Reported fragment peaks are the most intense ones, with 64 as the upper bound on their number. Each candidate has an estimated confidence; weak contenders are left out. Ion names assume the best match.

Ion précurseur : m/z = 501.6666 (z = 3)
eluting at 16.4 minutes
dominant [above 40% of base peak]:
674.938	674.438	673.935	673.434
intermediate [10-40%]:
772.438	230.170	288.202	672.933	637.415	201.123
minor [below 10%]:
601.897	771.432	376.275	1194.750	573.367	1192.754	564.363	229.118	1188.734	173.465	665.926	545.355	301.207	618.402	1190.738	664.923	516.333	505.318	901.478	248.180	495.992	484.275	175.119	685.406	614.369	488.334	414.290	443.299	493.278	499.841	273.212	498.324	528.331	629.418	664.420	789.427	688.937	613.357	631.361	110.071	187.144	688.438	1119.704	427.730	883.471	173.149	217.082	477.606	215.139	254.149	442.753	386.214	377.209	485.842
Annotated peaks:
- y_1, 376.275
- y_2, 505.318
- y_3, 618.402
- y_4^2, 488.334
- y_5^2, 545.355
- y_6^2, 601.897
- b_1, 301.207
- b_2, 414.290
- b_3, 528.331
- b_4^2, 443.299
- b_5^2, 499.841
- b_6^2, 564.363
- a_1, 273.212
- prec-NH3^3, 495.992
- cleaved tag, 230.170
Best hit: (+229.16)-ALNK(+229.16)LEK(+229.16)
How sure: 90%
Other candidates: none close
Chemical formula: C60[13C]12H126N13[15N]3O17 | Theoretical neutral mass: 1501.9800 Da | Precursor error: -1.4 ppm | Bonds covered: 6 of 6 | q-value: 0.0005 | Protein match: Uncharacterized protein (CTHT_0016770, G0S2C7) | Organism: Chaetomium thermophilum | Stretches of unproven order: none

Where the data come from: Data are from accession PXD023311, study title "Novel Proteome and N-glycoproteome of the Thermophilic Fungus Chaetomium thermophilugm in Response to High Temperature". Species of origin: Thermochaetoides thermophila. The proteins underwent trypsin digestion. These are HCD spectra acquired on Q Exactive Plus.